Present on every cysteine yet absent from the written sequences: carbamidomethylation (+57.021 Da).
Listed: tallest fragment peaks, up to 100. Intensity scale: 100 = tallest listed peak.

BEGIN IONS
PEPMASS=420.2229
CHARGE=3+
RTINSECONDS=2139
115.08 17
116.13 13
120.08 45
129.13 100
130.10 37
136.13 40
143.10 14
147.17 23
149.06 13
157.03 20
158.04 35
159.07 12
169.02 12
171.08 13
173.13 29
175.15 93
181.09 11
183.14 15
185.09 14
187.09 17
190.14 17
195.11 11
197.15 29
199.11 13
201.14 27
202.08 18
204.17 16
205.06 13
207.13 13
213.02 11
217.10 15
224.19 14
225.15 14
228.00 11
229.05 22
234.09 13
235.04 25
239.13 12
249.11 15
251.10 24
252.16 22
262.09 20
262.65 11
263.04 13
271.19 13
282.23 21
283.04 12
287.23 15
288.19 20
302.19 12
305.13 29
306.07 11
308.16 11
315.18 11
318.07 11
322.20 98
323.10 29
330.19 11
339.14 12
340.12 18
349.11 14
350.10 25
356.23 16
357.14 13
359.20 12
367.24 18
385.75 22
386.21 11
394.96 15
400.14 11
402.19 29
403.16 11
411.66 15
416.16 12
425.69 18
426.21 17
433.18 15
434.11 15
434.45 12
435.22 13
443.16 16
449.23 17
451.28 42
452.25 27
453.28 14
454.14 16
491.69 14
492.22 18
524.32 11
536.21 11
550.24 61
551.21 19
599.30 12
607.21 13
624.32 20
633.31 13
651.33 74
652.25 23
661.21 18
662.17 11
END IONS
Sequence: KLDNHTVEFR (99%)
Molecular formula: C55H87N17O17
Calculated mass: 1257.6466 Da
Precursor mass error: +0.2 ppm
Bond coverage: 6 of 9
Protein: Probable ABC transporter periplasmic-binding protein SapA (sapA, Q47622)
Residues whose order the peaks leave open: K1-N4
Assignments: 175.15 y1 +R, 322.20 y2 +F, 451.28 y3 +E, 550.24 y4 +V, 651.33 y5 +T, 394.96 y6^2 +H, 224.19 b2-H2O, 120.08 F immonium, 551.21 y4 isotope, 652.25 y5 isotope

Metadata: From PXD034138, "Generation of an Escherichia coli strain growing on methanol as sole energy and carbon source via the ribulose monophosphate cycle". Sample: Escherichia coli. The sample: material: cells. Enzymatic digestion was performed using trypsin. Analysis was carried out on Orbitrap Fusion Lumos. Expect fragment mass errors of up to 0.5 m/z.